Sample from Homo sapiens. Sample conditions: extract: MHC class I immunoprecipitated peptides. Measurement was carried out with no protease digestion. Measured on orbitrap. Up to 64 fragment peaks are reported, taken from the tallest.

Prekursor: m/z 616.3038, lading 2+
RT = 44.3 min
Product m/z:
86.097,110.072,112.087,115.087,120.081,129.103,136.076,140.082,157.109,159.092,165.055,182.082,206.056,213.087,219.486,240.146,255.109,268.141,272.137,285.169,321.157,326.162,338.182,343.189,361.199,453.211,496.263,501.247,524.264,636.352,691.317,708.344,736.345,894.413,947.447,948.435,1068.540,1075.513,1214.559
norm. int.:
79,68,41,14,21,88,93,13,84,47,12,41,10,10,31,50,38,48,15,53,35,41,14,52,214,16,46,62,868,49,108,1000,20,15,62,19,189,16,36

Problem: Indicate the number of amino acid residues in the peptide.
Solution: Peptide length = 9 residues.

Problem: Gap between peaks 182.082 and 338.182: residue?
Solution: The observed gap, 156.100, agrees with the residue mass of arginine (R), 156.101.

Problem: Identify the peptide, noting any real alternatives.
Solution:
  RQPNPDWRY (prob. 99%)

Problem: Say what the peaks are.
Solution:
708.344	b6
524.264	y3
691.317	b6-NH3
136.076	imm Y
947.447	y7
285.169	b2
343.189	internal-WR
268.141	b2-NH3
159.092	imm W
496.263	b4
182.082	y1
112.087	imm R-NH3
321.157	y2-NH3
736.345	y5
1075.513	y8
894.413	b7
338.182	y2
213.087	internal-PD

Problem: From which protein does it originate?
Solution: Protocadherin alpha-C1 (PCDHAC1, Q9H158), residues 813 to 821 (other genes whose proteins hold it: 14).

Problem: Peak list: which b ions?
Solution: b2, b4, b6 and b7.

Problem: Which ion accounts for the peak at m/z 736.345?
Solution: At m/z 736.345: y5, corresponding to the last 5 residues (PDWRY), charge 1+.

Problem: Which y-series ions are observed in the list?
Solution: y1, y2, y3, y5, y7 and y8.